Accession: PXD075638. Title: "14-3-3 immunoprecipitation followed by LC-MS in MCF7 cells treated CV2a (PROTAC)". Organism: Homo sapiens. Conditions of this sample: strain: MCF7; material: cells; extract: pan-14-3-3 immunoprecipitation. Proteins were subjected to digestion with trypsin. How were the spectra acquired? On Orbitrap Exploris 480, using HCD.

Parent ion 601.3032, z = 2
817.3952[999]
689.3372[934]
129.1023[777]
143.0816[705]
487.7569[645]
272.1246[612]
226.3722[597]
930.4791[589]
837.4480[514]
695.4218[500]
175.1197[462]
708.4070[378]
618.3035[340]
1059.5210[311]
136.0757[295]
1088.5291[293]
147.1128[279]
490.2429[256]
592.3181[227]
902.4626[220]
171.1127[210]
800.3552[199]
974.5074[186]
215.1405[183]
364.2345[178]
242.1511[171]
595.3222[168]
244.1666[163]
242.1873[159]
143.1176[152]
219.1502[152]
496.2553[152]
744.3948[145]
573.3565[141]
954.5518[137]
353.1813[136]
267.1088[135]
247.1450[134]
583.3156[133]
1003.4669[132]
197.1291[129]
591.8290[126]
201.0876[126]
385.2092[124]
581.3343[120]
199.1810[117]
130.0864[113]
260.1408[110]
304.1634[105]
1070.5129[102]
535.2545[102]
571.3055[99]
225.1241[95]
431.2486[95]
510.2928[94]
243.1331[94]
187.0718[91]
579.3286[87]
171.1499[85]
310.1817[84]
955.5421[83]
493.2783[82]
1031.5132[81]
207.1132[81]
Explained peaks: 175.1197 = y1, 304.1634 = y2, 490.2429 = y3, 618.3035 = y4, 689.3372 = y5, 817.3952 = y6, 930.4791 = y7, 1059.5210 = y8, 143.0816 = b2, 272.1246 = b3, 385.2092 = b4
ID: AAELQAQWER
How sure: 0.99
Modifications: none | Explained intensity: 35% | Backbone bonds with an ion: 8 of 9 | From protein: Spectrin beta chain, non-erythrocytic 2 (SPTBN2, O15020) | Species: Homo sapiens | Neutral mass: 1200.592 Da